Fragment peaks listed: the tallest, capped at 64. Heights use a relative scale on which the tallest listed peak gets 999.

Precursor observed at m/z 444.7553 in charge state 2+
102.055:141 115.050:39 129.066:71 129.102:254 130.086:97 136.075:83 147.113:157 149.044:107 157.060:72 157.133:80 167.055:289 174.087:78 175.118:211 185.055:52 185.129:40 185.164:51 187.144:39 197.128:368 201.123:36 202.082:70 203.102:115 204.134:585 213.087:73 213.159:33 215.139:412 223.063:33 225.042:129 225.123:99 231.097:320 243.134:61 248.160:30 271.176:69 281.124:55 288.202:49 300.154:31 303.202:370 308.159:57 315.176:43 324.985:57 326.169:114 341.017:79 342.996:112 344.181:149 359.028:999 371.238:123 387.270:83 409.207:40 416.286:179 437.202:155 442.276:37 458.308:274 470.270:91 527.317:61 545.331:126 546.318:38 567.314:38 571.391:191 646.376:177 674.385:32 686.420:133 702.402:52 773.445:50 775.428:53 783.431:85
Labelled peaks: 147.113 (y1 +K) | 204.134 (y2 +G) | 303.202 (y3 +V) | 416.286 (y4 +I) | 545.331 (y5 +E) | 646.376 (y6 +T) | 243.134 (b2 +EL) | 344.181 (b3 +T) | 129.102 (y1-H2O) | 130.086 (y1-NH3) | 527.317 (y5-H2O) | 315.176 (y6-NH3²⁺) | 225.123 (b2-H2O) | 326.169 (b3-H2O) | 102.055 (a1) | 215.139 (a2)
Peptide candidates: {"ELTEIVGK": "very strong"}
Modified residues: none; Chemical formula: C39H69N9O14; Calculated monoisotopic mass: 887.4964 Da; Mass error: -0.4 ppm; Explained intensity: 36%; Protein: ABC transporter substrate-binding protein (HMPREF9195_00398, A0AA87TH68); Residues: 46-53; Measured neutral mass: 887.496 Da

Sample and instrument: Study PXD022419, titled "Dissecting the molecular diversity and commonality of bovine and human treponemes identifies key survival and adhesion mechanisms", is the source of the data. Recorded for this sample: material: cell pellet. The proteins were cleaved with trypsin. Recorded on Q Exactive.